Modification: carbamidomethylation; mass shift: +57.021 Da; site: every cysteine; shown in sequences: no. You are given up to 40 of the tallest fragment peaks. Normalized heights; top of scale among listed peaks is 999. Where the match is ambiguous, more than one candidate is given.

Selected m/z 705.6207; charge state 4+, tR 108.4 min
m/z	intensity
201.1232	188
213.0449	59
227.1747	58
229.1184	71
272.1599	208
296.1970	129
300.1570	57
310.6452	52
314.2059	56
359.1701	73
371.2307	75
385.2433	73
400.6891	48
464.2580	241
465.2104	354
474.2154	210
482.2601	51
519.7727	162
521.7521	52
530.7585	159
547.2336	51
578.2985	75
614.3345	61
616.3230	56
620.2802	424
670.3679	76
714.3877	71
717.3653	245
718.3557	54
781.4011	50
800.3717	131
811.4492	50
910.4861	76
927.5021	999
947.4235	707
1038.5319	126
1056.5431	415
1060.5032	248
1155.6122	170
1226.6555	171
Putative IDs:
  (carb)-M(ox)FQNFPTELLLSLAVEPLTANFHK: 0.90
Observed mass: 2818.454 Da | Order not shown by the fragments: M1-S12, P17-L18, A20-K24
Fragment ions:
y8	927.5021
y9	1056.5431
y6	717.3653
y8^2	464.2580
internal SLA	272.1599
internal LS	201.1232
y11	1226.6555
y10	1155.6122
y9-H2O^2	519.7727
internal LLS-H2O	296.1970
y9-H2O	1038.5319
y12^2	670.3679
y8-NH3	910.4861
internal SLAV	371.2307
internal NFP	359.1701
internal LSLA	385.2433
internal VE	229.1184
internal LL	227.1747
internal AVE	300.1570
y5	616.3230
internal LLS	314.2059

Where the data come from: The sample comes from Homo sapiens. Conditions of this sample: material: lung tissue; clinical group: lung adenocarcinoma tumor; method: nanoLC-MS/MS, Q Exactive Plus, data-dependent, label-free. The proteins underwent trypsin digestion. MS2 fragmentation method: HCD.